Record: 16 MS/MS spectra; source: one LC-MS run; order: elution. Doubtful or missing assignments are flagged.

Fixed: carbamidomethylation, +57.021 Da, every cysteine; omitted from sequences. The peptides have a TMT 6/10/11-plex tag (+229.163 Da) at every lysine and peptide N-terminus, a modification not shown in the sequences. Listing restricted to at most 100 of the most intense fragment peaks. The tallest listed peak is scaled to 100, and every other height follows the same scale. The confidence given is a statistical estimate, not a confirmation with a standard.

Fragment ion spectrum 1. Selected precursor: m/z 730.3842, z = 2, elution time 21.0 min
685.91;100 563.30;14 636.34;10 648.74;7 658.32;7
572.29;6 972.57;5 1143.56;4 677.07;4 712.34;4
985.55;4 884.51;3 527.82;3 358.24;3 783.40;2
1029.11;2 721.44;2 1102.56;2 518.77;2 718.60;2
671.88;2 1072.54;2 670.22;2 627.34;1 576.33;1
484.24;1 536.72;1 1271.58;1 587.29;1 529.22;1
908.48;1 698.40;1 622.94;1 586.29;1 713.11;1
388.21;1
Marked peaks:
mz,ion
358.24,b1+
388.21,y4+
636.34,b10++
712.34,b4+
721.44,parent-H2O++
783.40,b5+
884.51,b6+
985.55,b7+
1072.54,b8+
1102.56,y11+
1143.56,b9+
Candidates, best first:
#1 QPEQATTSAQVA | strong

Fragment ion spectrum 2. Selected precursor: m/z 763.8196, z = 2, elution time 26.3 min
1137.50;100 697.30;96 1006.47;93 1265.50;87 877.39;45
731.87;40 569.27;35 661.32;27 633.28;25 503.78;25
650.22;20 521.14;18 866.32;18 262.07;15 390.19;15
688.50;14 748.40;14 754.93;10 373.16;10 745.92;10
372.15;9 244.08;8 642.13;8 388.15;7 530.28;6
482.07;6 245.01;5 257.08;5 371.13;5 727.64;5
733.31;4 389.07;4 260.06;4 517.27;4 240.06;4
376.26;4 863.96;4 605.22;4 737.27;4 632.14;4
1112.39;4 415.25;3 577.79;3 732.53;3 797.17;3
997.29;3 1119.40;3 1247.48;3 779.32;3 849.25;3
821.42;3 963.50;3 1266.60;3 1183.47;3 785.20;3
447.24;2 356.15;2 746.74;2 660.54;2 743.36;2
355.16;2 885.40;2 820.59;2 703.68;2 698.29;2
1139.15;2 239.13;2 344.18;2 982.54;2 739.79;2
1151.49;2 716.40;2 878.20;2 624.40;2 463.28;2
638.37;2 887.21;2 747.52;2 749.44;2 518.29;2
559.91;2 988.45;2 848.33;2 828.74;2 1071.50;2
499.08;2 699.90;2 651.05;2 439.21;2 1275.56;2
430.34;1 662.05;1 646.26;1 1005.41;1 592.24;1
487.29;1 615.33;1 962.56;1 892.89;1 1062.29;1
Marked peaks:
mz,ion
244.08,y2-H2O+
262.07,y2+
344.18,b1+
372.15,y3-H2O+
373.16,y3-NH3+
390.19,y3+
415.25,b2+
521.14,y4+
530.28,b3+
632.14,y5-H2O+
633.28,a4+
650.22,y5+
651.05,y5+ M+1
661.32,b4+
748.40,b5+
749.44,b5+ M+1
754.93,parent-H2O++
779.32,y6+
849.25,y7-NH3+
866.32,y7+
877.39,b6+
878.20,b6+ M+1
997.29,y8+
1006.47,b7+
1112.39,y9+
1119.40,b8-H2O+
1137.50,b8+
1183.47,y10+
1247.48,b9-H2O+
1265.50,b9+
1266.60,b9+ M+1
Candidates, best first:
#1 NADMSEEMQQD | very strong

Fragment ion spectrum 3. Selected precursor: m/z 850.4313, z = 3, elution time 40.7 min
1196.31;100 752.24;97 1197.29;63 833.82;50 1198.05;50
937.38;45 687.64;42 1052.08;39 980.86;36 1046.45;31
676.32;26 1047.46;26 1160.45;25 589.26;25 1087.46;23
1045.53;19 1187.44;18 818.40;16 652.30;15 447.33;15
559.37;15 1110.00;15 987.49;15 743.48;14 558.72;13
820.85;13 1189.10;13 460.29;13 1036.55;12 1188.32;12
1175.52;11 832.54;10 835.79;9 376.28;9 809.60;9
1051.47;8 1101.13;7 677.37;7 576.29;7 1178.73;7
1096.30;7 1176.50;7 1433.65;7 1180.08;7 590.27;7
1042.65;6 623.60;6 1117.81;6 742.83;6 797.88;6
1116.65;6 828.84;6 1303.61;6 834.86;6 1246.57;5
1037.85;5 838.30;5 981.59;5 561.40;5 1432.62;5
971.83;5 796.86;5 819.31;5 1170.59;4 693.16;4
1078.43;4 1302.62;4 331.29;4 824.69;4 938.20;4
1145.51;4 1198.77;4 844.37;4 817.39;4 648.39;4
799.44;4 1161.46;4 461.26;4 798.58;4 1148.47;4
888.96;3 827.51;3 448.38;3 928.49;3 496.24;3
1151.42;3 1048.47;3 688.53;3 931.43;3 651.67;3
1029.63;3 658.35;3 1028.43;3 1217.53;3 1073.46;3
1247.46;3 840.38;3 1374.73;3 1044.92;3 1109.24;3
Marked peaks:
mz,ion
331.29,b1+
460.29,b2+
461.26,b2+ M+1
559.37,y6++
589.26,b3+
590.27,b3+ M+1
652.30,b11++ or y8++
658.35,b4-H2O+
676.32,b4+
677.37,b4+ M+1
687.64,y9++
743.48,y10-H2O++ or y5-NH3+
752.24,y10++
888.96,y13++
931.43,b7+
937.38,y14++
980.86,y15++
1028.43,b8-H2O+
1036.55,y16-H2O++
1045.53,y16++
1046.45,b8+
1047.46,b8+ M+1
1110.00,y17++
1175.52,b9+
1176.50,b9+ M+1
1374.73,y9+
1432.62,b12+
Candidates, best first:
#1 TEESPASDEAGEKEAKSD(-h2o) | moderate
#2 TEESPASDEAGEKEAKS(-h2o)D | very weak
#3 TEESPASDEAGEKE(-h2o)AKSD | very weak

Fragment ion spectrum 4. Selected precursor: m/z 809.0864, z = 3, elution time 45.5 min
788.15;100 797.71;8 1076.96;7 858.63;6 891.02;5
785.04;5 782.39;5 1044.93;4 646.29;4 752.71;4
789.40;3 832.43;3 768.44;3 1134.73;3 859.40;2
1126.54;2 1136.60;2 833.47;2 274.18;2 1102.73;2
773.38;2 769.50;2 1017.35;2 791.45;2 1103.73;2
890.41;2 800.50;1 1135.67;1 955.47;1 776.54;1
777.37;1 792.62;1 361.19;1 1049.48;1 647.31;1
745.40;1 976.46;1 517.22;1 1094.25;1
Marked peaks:
mz,ion
646.29,y5+
647.31,y5+ M+1
788.15,y11-H2O++
797.71,y11++
832.43,b5+
833.47,b5+ M+1
858.63,y7+
1076.96,b14++
1126.54,b15++
Candidates, best first:
#1 VLQM(ox)DQSYKPDENEVR | moderate

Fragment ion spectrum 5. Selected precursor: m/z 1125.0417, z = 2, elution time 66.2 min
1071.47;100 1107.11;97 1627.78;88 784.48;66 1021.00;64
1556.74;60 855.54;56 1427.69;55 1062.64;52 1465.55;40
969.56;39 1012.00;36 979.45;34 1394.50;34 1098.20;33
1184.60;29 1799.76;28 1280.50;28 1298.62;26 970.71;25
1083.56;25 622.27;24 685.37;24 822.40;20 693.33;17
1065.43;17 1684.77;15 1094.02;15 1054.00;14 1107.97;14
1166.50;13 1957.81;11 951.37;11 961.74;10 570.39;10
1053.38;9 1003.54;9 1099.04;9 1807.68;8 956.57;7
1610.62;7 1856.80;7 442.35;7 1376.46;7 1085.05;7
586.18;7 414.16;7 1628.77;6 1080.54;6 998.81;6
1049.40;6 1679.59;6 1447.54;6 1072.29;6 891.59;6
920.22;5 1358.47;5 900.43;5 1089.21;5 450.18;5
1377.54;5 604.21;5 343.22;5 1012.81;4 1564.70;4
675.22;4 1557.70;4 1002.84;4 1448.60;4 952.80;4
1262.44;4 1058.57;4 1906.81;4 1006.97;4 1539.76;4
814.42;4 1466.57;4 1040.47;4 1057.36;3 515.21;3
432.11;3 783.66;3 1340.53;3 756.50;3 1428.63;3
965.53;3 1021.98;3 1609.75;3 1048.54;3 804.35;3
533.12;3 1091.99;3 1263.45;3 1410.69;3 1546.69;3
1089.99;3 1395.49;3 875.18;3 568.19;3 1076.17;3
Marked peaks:
mz,ion
343.22,b1+
432.11,y5-H2O+
442.35,b2+
450.18,y5+
570.39,b3+
604.21,y7-H2O+
622.27,y7+
675.22,y8-H2O+
685.37,b4+
693.33,y8+
756.50,a5+
784.48,b5+
804.35,y9-H2O+
822.40,y9+
855.54,b6+
951.37,y10+
969.56,b7+
970.71,b7+ M+1
1065.43,y11+
1083.56,b8+
1166.50,y12+
1184.60,b9+
1262.44,y13-H2O+
1280.50,y13+
1298.62,b10+
1376.46,y14-H2O+
1394.50,y14+
1395.49,y14+ M+1
1410.69,b11-NH3+
1427.69,b11+
1428.63,b11+ M+1
1447.54,y15-H2O+
1465.55,y15+
1466.57,y15+ M+1
1539.76,b12-NH3+
1546.69,y16-H2O+
1556.74,b12+
1557.70,b12+ M+1
1564.70,y16+
1609.75,b13-H2O+
1627.78,b13+
1628.77,b13+ M+1
1679.59,y17+
1684.77,b14+
1799.76,b15+
1807.68,y18+
1856.80,b16+
1906.81,y19+
1957.81,b17+
Candidates, best first:
#1 LVQDVANNTNEEAGDGTTTA | very strong

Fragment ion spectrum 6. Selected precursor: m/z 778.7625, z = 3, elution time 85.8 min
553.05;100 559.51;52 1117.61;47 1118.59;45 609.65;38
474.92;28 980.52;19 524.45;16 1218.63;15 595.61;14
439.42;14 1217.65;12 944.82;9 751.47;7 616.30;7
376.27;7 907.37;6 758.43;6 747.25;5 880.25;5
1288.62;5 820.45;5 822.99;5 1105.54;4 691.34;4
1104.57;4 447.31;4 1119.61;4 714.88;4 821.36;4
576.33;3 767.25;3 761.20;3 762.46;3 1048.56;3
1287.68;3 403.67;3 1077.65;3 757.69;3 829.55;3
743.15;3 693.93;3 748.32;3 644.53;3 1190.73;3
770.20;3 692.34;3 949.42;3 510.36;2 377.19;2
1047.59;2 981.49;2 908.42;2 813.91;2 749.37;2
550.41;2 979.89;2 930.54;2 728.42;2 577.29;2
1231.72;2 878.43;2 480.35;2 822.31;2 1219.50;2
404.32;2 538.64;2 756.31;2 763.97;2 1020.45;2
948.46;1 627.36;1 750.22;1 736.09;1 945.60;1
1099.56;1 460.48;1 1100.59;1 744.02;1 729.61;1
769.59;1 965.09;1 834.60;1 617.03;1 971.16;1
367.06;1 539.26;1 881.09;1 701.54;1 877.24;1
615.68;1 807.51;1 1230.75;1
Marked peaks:
mz,ion
376.27,y1+
377.19,y1+ M+1
403.67,b6++
439.42,b7++
447.31,y2+
474.92,b8++
524.45,b9++
553.05,b10++
559.51,y8++
576.33,y3+
577.29,y3+ M+1
609.65,b11++
644.53,y10++
691.34,y4+
692.34,y4+ M+1
693.93,y11++
820.45,y5+
907.37,y6+
908.42,y6+ M+1
944.82,b17++
1047.59,b9+
1104.57,b10+
1117.61,y8+
1217.65,b11+
1287.68,y10+
Candidates, best first:
#1 HVS(fo)PAGAAVGIPLSEDEAK | strong

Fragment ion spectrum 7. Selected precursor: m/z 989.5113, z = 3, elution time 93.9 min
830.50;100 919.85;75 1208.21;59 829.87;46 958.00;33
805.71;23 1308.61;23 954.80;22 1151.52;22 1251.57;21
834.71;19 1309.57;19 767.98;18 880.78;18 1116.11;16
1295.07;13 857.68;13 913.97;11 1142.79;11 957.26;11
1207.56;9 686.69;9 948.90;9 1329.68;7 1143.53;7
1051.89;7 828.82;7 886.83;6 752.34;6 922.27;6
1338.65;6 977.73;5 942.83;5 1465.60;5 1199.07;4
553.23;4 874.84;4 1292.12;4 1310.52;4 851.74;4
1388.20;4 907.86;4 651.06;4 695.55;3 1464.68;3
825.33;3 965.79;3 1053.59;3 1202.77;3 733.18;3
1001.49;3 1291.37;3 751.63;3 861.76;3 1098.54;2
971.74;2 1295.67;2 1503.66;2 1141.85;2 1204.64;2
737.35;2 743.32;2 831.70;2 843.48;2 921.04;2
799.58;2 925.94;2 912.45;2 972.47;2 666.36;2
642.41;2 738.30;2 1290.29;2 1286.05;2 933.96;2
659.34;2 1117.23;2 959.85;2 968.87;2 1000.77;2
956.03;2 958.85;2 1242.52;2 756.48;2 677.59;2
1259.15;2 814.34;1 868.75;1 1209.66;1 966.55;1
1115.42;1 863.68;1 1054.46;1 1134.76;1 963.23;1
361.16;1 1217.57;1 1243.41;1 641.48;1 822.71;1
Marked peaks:
mz,ion
553.23,y6+
737.35,y8+
829.87,b14++
922.27,b16++
948.90,b17-H2O++ or b17-NH3++
954.80,y20++
958.00,b17++
1053.59,y11+
1054.46,y11+ M+1
1098.54,b9-H2O+
1151.52,b21++
1207.56,b22++
1251.57,b23++
1295.07,b24++
1308.61,y14+
1309.57,y14+ M+1
1464.68,y15+
Candidates, best first:
#1 IEVQDTSGGTTALRPSASTQALSSSVSS | very strong

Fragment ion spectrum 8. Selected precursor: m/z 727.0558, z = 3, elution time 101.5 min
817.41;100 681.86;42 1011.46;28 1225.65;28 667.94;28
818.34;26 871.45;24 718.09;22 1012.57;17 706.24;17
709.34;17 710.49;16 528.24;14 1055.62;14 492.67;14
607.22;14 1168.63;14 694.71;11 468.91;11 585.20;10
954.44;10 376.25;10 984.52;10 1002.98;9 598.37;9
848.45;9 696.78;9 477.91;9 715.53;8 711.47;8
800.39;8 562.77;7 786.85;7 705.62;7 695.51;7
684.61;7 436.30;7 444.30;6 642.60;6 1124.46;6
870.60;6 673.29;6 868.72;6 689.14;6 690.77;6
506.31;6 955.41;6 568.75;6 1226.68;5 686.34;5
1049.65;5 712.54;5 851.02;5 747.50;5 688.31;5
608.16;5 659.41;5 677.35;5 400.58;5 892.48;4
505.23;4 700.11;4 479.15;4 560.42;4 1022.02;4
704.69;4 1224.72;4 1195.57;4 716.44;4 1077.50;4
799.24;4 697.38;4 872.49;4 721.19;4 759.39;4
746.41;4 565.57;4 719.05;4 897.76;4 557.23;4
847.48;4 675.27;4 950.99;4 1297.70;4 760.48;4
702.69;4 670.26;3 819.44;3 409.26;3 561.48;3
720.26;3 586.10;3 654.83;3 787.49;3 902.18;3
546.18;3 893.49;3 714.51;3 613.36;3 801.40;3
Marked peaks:
mz,ion
444.30,b2+
477.91,y9++
506.31,y10++
528.24,b9++
557.23,b3+
562.77,y11++
585.20,b10++
598.37,y12++
607.22,y6+
608.16,y6+ M+1
654.83,y13++
681.86,b12++
686.34,b4+
747.50,y16++
817.41,y8+
818.34,y8+ M+1
871.45,b7+
872.49,b7+ M+1
954.44,y9+
955.41,y9+ M+1
984.52,b8+
1002.98,b19++
1011.46,y10+
1012.57,y10+ M+1
1055.62,b9+
1124.46,y11+
1168.63,b10+
1195.57,y12+
1225.65,b11+
1226.68,b11+ M+1
Candidates, best first:
#1 VN(deam)IEGGAIALGHPLGASGCR | very strong

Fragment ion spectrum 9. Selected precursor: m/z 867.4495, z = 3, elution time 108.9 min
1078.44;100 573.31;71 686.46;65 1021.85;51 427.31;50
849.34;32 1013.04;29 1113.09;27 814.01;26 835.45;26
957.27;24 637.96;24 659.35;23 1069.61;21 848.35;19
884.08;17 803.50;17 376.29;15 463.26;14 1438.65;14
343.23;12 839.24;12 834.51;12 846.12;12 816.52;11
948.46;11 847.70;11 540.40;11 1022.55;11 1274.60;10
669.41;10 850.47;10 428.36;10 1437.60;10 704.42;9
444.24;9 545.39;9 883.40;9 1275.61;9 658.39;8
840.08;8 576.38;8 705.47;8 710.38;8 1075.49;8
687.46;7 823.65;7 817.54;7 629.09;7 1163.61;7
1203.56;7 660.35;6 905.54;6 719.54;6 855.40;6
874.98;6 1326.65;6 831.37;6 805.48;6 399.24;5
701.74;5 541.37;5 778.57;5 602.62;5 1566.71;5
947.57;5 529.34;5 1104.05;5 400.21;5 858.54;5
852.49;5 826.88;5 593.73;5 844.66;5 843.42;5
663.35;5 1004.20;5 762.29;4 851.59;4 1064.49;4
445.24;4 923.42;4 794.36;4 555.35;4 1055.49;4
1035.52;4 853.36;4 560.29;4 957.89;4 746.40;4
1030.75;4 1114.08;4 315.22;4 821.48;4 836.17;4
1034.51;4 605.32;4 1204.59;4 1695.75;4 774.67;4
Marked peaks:
mz,ion
376.29,y1+
463.26,y2+
560.29,b3+
576.38,y3+
637.96,b10++
659.35,b4+
660.35,b4+ M+1
710.38,b11-H2O++
719.54,b11++
746.40,b5+
834.51,y5-H2O+
835.45,y5-NH3+
839.24,b13++
843.42,b6-NH3+
852.49,y5+
874.98,b14++
905.54,y6-H2O+
923.42,y6+
947.57,b7+
948.46,b15++
1013.04,b16++
1034.51,y7-H2O+
1035.52,y7-NH3+
1069.61,b17++
1075.49,b8+
1113.09,b18++ or y18-H2O++
1163.61,y8+
1203.56,b9+
1204.59,b9+ M+1
1274.60,b10+
1275.61,b10+ M+1
1326.65,y9+
1437.60,b11+
Candidates, best first:
#1 QTTVSNSQQAYQ(-nh3)EAFEISK | moderate

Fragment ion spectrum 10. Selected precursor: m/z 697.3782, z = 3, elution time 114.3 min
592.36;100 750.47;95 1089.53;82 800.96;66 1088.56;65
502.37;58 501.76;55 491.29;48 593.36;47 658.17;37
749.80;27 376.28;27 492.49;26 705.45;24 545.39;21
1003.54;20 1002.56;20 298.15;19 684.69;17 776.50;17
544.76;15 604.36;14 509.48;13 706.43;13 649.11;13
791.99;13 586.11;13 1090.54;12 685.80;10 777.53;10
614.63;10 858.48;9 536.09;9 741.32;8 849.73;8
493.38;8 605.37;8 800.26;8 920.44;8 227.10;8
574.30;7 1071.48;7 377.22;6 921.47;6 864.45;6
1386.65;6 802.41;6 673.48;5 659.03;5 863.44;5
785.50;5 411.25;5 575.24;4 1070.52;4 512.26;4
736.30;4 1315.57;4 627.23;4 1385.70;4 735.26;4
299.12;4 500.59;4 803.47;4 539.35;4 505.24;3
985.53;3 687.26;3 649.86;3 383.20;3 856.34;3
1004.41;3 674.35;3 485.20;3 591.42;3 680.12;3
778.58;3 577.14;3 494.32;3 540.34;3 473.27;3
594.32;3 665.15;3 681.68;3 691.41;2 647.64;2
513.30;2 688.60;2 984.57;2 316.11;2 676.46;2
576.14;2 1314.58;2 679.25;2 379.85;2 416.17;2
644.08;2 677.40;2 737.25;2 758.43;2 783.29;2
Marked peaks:
mz,ion
376.28,y1+
491.29,y2+ or b2+
501.76,y7++
509.48,b8++
544.76,b9++
574.30,y3-H2O+
586.11,y9++
592.36,y3+
604.36,b3+
614.63,y10++
649.11,b11-H2O++
658.17,b11++
673.48,b4-H2O+
705.45,y4+
706.43,y4+ M+1
749.80,b13++
758.43,y5-H2O+
776.50,y5+
777.53,y5+ M+1
863.44,b6+
920.44,b7+
984.57,y7-H2O+
985.53,y7-NH3+
1002.56,y7+
1070.52,b9-H2O+
1088.56,b9+
1314.58,b11+
1385.70,b12+
Candidates, best first:
#1 FNISN(deam)GGPAPEAITDK | strong

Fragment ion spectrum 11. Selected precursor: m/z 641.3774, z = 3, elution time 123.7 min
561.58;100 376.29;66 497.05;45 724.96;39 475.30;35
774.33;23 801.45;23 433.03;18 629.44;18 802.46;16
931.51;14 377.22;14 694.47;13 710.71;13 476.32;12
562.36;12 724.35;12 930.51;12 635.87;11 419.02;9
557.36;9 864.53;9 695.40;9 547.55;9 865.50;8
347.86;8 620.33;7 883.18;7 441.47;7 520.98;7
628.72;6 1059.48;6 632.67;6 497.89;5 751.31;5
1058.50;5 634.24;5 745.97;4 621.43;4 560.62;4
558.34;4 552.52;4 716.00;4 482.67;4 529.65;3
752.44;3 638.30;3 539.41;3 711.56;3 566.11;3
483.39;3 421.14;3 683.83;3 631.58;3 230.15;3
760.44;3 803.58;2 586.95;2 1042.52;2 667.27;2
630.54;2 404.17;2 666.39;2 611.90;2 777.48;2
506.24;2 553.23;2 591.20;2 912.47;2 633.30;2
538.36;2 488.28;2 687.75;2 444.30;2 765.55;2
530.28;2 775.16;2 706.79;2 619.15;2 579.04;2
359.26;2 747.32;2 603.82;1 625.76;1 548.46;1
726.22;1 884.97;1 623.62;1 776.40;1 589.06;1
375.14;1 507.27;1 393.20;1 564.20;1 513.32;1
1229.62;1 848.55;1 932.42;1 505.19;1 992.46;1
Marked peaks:
mz,ion
347.86,b4++
376.29,y1+
377.22,y1+ M+1
433.03,b6++
475.30,y2+
476.32,y2+ M+1
497.05,b7++
539.41,b3-H2O+
557.36,b3+
558.34,b3+ M+1
561.58,b8++
638.30,y3+
694.47,b4+
724.35,b10++
751.31,b5+
774.33,b11++
801.45,y4+
864.53,b6+
930.51,y5+
1058.50,y6+
Candidates, best first:
#1 LTLHGLQQ(deam)YYVK | very strong

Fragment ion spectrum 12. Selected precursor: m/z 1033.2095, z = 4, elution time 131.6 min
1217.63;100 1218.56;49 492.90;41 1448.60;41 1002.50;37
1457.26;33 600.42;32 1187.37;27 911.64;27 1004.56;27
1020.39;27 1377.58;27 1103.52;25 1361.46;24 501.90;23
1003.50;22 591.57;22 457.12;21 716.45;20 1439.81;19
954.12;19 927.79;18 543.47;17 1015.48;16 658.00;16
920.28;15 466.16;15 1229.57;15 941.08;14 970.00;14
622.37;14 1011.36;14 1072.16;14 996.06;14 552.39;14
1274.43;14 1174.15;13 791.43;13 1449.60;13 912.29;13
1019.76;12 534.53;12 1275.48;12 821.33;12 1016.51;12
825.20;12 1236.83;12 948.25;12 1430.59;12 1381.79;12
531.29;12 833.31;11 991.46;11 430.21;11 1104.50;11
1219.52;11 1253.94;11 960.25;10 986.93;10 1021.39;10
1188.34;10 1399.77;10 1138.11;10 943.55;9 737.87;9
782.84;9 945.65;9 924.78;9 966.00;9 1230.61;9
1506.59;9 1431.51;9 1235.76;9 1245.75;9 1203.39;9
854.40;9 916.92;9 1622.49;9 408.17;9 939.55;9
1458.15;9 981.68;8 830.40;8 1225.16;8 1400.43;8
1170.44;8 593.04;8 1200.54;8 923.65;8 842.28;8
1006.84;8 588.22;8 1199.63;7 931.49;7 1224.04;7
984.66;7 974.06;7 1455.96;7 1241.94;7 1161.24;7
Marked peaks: nothing assigned
Candidates, best first: unknown

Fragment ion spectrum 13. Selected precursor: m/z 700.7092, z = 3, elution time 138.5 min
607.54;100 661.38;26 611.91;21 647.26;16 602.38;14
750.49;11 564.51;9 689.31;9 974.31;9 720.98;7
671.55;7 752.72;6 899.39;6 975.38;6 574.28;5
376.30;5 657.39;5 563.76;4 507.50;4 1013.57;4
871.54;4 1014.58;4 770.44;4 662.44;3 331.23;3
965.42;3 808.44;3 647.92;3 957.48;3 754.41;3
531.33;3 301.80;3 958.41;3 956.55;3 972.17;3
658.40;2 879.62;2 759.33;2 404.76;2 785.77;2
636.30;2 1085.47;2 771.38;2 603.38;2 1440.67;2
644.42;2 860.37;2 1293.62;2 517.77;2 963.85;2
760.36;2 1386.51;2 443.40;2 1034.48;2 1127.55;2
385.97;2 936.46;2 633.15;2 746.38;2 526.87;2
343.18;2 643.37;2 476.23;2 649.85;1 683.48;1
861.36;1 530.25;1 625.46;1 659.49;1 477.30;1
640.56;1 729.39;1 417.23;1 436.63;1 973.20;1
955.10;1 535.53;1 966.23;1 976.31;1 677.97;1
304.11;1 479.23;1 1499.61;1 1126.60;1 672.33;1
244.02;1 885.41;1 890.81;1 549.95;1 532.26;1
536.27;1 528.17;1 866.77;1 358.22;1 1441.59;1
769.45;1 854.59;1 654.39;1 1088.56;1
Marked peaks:
mz,ion
531.33,y4+
532.26,y4+ M+1
563.76,b8++
611.91,b9-H2O++
657.39,b4+
658.40,b4+ M+1
671.55,b10++
759.33,y6+
770.44,b5+
771.38,b5+ M+1
956.55,y8-H2O+
957.48,y8-NH3+
974.31,y8+
975.38,y8+ M+1
1013.57,b7+
Candidates, best first:
#1 ANLQ(deam)IDQINTDLNLER | weak
#2 AN(deam)LQIDQINTDLNLER | weak

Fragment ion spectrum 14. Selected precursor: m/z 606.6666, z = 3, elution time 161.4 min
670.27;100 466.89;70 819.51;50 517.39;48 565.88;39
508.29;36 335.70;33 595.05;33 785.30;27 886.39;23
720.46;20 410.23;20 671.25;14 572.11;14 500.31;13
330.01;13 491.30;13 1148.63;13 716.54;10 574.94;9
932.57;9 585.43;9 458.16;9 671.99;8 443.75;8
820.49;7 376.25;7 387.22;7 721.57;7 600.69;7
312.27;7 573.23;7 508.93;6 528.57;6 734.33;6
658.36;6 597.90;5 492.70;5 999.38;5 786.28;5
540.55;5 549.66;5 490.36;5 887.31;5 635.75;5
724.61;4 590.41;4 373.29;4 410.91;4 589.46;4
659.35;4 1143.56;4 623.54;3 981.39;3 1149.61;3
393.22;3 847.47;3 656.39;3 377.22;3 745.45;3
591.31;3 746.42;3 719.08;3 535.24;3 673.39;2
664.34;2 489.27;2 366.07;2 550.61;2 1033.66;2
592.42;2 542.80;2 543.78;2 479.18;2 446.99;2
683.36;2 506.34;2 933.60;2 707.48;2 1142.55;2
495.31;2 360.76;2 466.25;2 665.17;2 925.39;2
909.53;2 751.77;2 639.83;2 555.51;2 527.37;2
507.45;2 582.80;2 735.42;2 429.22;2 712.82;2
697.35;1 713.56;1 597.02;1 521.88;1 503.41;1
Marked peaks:
mz,ion
335.70,y6++
387.22,y3+
393.22,y7++
410.23,b5++
443.75,y8++
458.16,y4+
466.89,b6++
491.30,y9-H2O++
500.31,y9++
508.29,b7-H2O++
517.39,b7++
565.88,b8-H2O++
574.94,b8++
670.27,y6+
671.25,y6+ M+1
671.99,b10-H2O++
716.54,b11++
720.46,b4+
721.57,b4+ M+1
785.30,y7+
786.28,y7+ M+1
819.51,b5+
820.49,b5+ M+1
886.39,y8+
887.31,y8+ M+1
932.57,b6+
933.60,b6+ M+1
999.38,y9+
1033.66,b7+
1148.63,b8+
1149.61,b8+ M+1
Candidates, best first:
#1 LYTLVLTDPDAPS(fo)R | strong

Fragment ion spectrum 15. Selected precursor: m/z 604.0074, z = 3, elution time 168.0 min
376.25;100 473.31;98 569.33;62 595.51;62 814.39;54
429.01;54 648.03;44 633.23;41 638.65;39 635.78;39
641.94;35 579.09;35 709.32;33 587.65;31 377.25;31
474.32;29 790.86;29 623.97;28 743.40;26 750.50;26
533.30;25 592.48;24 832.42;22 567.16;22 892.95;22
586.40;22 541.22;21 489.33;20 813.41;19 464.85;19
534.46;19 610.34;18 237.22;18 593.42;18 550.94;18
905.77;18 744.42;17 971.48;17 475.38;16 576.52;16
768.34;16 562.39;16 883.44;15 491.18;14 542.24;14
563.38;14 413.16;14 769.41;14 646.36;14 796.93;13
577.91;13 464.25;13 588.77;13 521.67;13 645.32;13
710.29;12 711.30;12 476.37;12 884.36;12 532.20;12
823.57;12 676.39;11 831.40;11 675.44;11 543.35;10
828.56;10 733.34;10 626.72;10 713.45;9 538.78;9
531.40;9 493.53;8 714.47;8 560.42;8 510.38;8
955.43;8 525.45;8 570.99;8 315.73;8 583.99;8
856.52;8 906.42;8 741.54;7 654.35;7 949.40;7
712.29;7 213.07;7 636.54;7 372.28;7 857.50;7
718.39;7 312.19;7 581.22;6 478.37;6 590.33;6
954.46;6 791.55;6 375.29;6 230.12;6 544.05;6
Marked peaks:
mz,ion
213.07,y2+
312.19,y3+
413.16,y4+
533.30,b3+
541.22,y5+
579.09,b10++
635.78,b11++
654.35,y6+
743.40,b5+
768.34,y8+
856.52,b6+
883.44,y9+
954.46,y10+
Candidates, best first:
#1 FGVPIIADGGIQTVGH | very strong

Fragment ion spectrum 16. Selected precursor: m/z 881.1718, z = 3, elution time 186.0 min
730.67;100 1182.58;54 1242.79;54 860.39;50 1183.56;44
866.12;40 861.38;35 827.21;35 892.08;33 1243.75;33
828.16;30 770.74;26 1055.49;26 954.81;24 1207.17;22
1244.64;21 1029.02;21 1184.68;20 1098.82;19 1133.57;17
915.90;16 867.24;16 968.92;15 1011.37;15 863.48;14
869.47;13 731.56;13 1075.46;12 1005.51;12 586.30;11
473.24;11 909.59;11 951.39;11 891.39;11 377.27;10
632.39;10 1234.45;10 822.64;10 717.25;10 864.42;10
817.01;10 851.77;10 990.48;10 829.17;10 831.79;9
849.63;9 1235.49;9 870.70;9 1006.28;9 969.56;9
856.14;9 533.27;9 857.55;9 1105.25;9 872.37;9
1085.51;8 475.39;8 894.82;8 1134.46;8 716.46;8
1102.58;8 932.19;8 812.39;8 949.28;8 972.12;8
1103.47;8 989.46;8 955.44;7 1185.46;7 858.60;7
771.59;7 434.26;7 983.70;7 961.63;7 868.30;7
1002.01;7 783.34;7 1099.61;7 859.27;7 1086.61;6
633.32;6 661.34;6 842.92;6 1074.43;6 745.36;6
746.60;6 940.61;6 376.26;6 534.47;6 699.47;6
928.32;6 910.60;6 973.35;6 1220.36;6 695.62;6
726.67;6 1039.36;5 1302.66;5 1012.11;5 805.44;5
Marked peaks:
mz,ion
377.27,b1+
434.26,b2+
473.24,y4+
533.27,b3+
586.30,y5+
632.39,b4+
730.67,b9++
745.36,b5+
812.39,y7+
822.64,b11++
827.21,y13++
860.39,b6+
861.38,b6+ M+1
891.39,y14++
915.90,b13++
949.28,y15++
989.46,b7+
1005.51,y16++
1055.49,y17++
1085.51,y10+
1086.61,y10+ M+1
1102.58,b8+
1133.57,y19++
1182.58,y11+
1183.56,y11+ M+1
1234.45,b19++
Candidates, best first:
#1 FGVVLDEIKPSS(fo)APELQAVR | weak
#2 FGVVLDEIKPS(fo)SAPELQAVR | very weak

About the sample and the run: The sample was obtained from Homo sapiens. Experimental condition: run type: fraction series; strain: Jurkat; material: cells; health: T-cell acute lymphoblastic leukemia cell line; time: 4 hours; tmt channels: vehicle (DMSO) x3, ALV1 1 µM, ALV2 1 µM; fraction: 4. Proteins were digested with trypsin. Instrument: Orbitrap Fusion Lumos; fragmentation: CID. Expect fragment mass errors of up to 0.5 m/z.